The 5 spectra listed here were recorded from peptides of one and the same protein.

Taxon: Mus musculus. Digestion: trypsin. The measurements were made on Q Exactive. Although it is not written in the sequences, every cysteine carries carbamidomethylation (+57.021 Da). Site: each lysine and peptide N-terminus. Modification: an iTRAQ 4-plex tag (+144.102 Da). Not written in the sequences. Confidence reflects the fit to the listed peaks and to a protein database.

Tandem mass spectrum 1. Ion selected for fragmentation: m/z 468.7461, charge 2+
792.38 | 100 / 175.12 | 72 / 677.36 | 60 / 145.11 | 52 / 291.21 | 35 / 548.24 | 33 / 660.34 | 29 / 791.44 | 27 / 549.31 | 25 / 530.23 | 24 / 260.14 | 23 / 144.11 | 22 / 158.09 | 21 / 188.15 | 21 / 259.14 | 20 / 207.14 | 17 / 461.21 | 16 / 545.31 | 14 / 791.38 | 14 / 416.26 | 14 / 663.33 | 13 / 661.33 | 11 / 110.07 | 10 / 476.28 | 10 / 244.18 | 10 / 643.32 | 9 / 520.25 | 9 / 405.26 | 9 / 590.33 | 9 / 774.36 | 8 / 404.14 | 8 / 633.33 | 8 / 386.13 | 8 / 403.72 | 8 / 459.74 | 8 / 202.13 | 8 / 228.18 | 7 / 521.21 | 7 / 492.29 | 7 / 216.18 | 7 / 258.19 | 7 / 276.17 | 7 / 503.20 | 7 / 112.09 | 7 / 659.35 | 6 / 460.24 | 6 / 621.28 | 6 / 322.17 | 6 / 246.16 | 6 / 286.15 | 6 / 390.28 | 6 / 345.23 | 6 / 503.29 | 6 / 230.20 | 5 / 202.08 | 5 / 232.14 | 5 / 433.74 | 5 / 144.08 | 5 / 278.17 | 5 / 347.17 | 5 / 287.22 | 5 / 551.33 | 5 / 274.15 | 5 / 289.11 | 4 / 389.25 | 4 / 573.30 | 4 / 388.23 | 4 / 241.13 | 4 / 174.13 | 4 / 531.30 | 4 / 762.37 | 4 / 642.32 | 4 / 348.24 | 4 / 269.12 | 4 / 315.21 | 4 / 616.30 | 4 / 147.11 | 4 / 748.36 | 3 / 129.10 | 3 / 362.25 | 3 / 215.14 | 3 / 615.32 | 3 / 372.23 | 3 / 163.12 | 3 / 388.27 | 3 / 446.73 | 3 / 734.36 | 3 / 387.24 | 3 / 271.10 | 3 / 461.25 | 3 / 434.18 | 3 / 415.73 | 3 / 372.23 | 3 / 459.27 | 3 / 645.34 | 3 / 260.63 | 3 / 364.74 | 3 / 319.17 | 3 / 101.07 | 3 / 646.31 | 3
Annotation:
175.12: y1 +R
276.17: y2 +T
389.25: y3 +L
476.28: y4 +S
590.33: y5 +N
677.36: y6 +S
260.14: b1 +D
347.17: b2 +S
461.21: b3 +N
548.24: b4 +S
661.33: b5 +L
762.37: b6 +T
158.09: y1-NH3
259.14: y2-NH3
372.23: y3-NH3
573.30: y5-NH3
659.35: y6-H2O
660.34: y6-NH3
530.23: b4-H2O
643.32: b5-H2O
232.14: a1
319.17: a2
520.25: a4
633.33: a5
459.74: precursor-H2O²⁺
460.24: precursor-NH3²⁺
271.10: internal SNS-H2O
289.11: internal SNS
112.09: immonium R-NH3
145.11: cleaved tag
Match: DSNSLTR
Conf.: confident

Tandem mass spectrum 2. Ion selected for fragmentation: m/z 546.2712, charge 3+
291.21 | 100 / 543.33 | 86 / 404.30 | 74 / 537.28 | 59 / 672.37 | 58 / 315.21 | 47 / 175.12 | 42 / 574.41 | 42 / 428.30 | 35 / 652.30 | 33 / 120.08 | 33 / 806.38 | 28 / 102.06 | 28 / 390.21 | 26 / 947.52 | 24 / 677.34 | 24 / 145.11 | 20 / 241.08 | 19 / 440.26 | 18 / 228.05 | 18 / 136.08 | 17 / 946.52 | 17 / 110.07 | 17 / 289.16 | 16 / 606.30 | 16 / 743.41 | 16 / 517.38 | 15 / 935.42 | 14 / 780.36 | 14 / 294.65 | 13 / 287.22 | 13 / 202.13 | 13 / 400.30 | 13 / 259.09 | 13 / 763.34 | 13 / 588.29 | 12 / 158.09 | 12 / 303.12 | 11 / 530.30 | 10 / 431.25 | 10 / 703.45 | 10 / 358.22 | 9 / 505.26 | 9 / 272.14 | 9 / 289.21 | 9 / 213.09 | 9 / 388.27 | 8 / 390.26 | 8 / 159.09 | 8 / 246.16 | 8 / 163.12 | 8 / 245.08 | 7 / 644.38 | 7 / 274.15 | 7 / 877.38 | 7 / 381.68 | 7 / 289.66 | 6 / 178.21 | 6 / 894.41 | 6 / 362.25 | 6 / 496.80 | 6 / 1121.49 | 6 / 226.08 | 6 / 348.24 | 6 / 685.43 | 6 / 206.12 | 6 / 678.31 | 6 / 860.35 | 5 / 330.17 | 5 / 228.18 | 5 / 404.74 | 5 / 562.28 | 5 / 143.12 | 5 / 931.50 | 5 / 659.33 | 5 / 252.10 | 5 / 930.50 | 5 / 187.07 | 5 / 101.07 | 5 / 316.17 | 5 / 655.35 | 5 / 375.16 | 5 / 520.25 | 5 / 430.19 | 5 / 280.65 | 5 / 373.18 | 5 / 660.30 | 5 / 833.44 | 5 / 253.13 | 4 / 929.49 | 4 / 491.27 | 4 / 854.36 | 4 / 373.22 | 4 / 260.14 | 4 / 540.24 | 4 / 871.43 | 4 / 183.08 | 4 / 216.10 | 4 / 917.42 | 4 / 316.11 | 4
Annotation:
175.12: y1 +R
289.16: y2 +N
390.21: y3 +T
537.28: y4 +F
652.30: y5 +D
780.36: y6 +Q
894.41: y7 +N
202.13: b1 +G
315.21: b2 +L
428.30: b3 +I
543.33: b4 +D
672.37: b5 +E
743.41: b6 +A
158.09: y1-NH3
272.14: y2-NH3
373.18: y3-NH3
520.25: y4-NH3
260.14: y4-H2O²⁺
763.34: y6-NH3
381.68: y6-H2O²⁺
877.38: y7-NH3
287.22: a2
400.30: a3
644.38: a5
316.11: internal DEA
101.07: immonium Q
102.06: immonium E
120.08: immonium F
145.11: cleaved tag
Match: GLIDEANQDFTNR
Conf.: confident

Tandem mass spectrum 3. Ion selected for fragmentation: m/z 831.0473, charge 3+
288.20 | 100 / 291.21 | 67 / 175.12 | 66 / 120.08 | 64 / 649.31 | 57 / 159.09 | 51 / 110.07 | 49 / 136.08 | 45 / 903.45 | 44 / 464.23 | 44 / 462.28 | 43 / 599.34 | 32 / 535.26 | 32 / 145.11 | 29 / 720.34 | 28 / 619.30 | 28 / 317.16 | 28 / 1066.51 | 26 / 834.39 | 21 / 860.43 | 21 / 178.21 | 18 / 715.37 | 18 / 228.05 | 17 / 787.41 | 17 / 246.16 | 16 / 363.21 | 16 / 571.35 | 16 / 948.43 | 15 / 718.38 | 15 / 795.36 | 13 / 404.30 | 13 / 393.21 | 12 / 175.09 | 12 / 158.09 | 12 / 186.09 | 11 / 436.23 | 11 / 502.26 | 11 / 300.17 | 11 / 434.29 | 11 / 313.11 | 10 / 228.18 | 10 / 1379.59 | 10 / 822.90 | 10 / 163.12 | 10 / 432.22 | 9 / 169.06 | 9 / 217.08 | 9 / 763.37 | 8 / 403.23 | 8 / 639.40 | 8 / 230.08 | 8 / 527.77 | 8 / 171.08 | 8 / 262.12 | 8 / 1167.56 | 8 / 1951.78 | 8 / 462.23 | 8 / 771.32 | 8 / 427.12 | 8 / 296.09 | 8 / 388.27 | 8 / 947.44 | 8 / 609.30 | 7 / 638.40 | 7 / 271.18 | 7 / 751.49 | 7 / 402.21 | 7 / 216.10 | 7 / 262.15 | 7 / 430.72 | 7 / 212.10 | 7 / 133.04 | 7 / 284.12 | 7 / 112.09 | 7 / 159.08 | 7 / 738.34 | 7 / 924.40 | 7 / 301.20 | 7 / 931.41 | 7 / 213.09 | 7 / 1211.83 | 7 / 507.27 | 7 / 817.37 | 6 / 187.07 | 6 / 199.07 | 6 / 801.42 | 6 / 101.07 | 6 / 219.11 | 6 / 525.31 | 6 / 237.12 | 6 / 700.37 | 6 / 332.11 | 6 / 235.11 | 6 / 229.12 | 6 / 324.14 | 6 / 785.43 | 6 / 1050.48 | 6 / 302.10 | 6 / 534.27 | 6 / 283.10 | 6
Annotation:
175.12: y1 +R
288.20: y2 +L
403.23: y3 +D
619.30: y5 +SE
718.38: y6 +V
903.45: y8 +GQ
1066.51: y9 +Y
1167.56: y10 +T
317.16: b2 +GD
464.23: b3 +F
535.26: b4 +A
649.31: b5 +N
720.34: b6 +A
834.39: b7 +N
948.43: b8 +N
158.09: y1-NH3
271.18: y2-NH3
700.37: y6-H2O
1379.59: y12-NH3
817.37: b7-NH3
931.41: b8-NH3
436.23: a3
507.27: a4
186.09: internal AN
199.07: internal SE-H2O
216.10: internal NT
217.08: internal SE
219.11: internal FA
229.12: internal DL
230.08: internal DN
262.12: internal NF
332.11: internal SED
101.07: immonium Q
112.09: immonium R-NH3
120.08: immonium F
136.08: immonium Y
145.11: cleaved tag
Match: GDFANANNFDNTYGQVSEDLR
Conf.: confident

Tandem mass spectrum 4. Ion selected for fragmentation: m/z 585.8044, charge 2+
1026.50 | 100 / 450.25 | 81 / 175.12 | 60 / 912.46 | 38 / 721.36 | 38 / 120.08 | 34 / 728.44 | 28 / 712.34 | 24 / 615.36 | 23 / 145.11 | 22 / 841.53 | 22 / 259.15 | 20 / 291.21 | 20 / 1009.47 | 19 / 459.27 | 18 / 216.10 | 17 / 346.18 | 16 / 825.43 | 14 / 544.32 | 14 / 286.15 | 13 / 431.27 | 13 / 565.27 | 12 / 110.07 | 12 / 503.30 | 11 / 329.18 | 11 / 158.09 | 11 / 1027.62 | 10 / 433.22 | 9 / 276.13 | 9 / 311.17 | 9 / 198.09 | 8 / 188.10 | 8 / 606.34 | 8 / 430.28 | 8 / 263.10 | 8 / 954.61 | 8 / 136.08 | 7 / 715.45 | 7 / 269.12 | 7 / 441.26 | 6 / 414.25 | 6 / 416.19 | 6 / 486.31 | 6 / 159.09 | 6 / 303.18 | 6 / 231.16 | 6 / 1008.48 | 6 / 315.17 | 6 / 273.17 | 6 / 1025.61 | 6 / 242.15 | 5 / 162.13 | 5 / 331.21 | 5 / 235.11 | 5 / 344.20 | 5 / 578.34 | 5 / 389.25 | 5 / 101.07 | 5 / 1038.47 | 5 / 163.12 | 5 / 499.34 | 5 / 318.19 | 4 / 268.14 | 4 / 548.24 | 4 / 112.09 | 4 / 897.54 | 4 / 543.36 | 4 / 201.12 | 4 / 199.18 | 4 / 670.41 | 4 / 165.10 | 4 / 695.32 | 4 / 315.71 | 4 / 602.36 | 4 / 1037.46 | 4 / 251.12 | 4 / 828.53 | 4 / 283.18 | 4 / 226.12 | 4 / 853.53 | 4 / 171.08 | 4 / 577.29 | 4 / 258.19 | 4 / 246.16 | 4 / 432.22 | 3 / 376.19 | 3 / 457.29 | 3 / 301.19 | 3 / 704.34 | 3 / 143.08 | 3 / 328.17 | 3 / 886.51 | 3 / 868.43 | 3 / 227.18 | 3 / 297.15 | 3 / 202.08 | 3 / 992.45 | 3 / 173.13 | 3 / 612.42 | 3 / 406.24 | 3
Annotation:
175.12: y1 +R
303.18: y2 +Q
450.25: y3 +F
565.27: y4 +D
712.34: y5 +F
825.43: y6 +L
912.46: y7 +S
259.15: b1 +N
346.18: b2 +S
459.27: b3 +L
606.34: b4 +F
721.36: b5 +D
868.43: b6 +F
158.09: y1-NH3
286.15: y2-NH3
433.22: y3-NH3
548.24: y4-NH3
695.32: y5-NH3
328.17: b2-H2O
441.26: b3-H2O
704.34: b5-NH3
231.16: a1
318.19: a2
431.27: a3
578.34: a4
577.29: precursor-NH3²⁺
173.13: internal SL-CO
201.12: internal SL
235.11: internal FD-CO
263.10: internal FD
276.13: internal FQ
376.19: internal LFD
101.07: immonium Q
112.09: immonium R-NH3
120.08: immonium F
145.11: cleaved tag
Match: NSLFDFQR
Conf.: confident

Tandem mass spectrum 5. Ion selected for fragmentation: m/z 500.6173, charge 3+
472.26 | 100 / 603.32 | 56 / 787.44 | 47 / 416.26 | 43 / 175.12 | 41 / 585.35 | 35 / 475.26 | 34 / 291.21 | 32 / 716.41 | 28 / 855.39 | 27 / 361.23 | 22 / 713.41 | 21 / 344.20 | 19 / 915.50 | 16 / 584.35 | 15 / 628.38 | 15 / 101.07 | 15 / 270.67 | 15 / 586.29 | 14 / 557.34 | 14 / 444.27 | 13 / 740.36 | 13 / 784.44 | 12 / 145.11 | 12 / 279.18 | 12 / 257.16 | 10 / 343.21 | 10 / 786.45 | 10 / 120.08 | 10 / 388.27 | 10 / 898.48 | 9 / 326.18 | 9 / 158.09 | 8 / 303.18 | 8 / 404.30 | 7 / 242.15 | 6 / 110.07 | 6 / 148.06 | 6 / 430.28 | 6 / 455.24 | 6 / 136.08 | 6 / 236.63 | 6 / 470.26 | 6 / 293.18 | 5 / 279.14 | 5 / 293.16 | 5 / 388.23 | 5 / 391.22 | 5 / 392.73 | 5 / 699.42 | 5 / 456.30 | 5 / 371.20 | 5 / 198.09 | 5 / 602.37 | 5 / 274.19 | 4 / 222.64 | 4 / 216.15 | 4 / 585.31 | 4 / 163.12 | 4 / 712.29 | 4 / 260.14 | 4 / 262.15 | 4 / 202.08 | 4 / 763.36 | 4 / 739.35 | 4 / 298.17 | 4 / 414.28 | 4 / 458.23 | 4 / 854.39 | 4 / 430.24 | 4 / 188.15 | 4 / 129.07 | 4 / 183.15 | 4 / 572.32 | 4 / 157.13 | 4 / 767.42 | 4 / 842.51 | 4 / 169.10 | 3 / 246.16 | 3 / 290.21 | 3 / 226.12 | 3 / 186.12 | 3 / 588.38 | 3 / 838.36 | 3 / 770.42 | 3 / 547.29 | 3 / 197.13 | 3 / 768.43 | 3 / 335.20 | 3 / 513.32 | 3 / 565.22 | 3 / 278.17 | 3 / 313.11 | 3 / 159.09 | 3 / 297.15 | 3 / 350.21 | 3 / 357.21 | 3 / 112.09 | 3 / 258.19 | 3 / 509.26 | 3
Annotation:
175.12: y1 +R
274.19: y2 +V
388.23: y3 +N
475.26: y4 +S
603.32: y5 +Q
716.41: y6 +L
787.44: y7 +A
915.50: y8 +Q
216.15: b1 +A
344.20: b2 +Q
472.26: b3 +Q
585.35: b4 +I
713.41: b5 +Q
784.44: b6 +A
158.09: y1-NH3
257.16: y2-NH3
371.20: y3-NH3
458.23: y4-NH3
585.31: y5-H2O
586.29: y5-NH3
293.16: y5-H2O²⁺
770.42: y7-NH3
898.48: y8-NH3
455.24: b3-NH3
767.42: b6-NH3
188.15: a1
444.27: a3
202.08: internal SN
242.15: internal QI
101.07: immonium Q
112.09: immonium R-NH3
145.11: cleaved tag
Match: AQQIQALQSNVR
Conf.: confident

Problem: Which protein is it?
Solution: Fibrinogen alpha chain (Fga, E9PV24).

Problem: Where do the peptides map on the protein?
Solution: GLIDEANQDFTNR (73-85), NSLFDFQR (91-98), DSNSLTR (102-108), GDFANANNFDNTYGQVSEDLR (116-136), AQQIQALQSNVR (150-161).

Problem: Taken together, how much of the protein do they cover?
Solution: Sequence coverage is 8% (61 of 789 residues).